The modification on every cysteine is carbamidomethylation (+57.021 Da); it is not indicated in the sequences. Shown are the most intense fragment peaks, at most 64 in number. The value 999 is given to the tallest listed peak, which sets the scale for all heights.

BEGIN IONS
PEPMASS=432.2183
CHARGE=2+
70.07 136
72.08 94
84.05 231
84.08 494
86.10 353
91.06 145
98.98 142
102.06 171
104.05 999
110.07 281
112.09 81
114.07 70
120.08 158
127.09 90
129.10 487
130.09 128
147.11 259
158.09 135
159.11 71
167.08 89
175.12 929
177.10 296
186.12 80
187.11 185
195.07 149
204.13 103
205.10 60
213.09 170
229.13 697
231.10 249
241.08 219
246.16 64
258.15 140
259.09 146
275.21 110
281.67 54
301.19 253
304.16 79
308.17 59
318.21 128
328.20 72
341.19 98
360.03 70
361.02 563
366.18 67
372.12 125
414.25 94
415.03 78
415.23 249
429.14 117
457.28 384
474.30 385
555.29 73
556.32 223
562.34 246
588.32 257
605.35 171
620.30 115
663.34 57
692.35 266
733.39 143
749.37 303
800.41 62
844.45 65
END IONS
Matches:
1. EEMGVK[Carbamyl]K [probable]
Mods: carbamylation on K6; Elemental formula: C35H62N10O13S; Calculated monoisotopic mass: 862.4219 Da; Mass error: +0.2 ppm; Intensity explained: 41%; Backbone bonds with an ion: 4 of 6; Observed mass: 862.422 Da; Order not fixed by the main ion series: G4-V5
What each peak is: 72.08 [imm(V)], 84.05 [imm(E-H2O)], 84.08 [imm(K-NH3)], 102.06 [a1], 104.05 [imm(M)], 129.10 [y1-H2O], 130.09 [y1-NH3], 147.11 [y1], 231.10 [a2], 241.08 [b2-H2O], 259.09 [b2], 301.19 [y2-NH3], 318.21 [y2], 328.20 [internal GVK[Carbamyl]], 372.12 [b3-H2O], 429.14 [b4-H2O], 457.28 [y4-NH3], 474.30 [y4], 588.32 [y5-NH3], 605.35 [y5]

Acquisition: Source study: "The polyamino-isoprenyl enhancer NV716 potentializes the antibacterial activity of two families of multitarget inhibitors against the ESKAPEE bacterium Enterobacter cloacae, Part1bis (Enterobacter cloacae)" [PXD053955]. The material is from Enterobacter cloacae. Sample details: strain: ATCC 23355; material: cell lysate; extract: streptavidin enrichment of click-labelled proteins. Peptides were produced with trypsin as the protease. The experiment used Q Exactive Plus as its mass spectrometer. Fragment m/z values are singly charged equivalents where a charge could be assigned, and as recorded otherwise.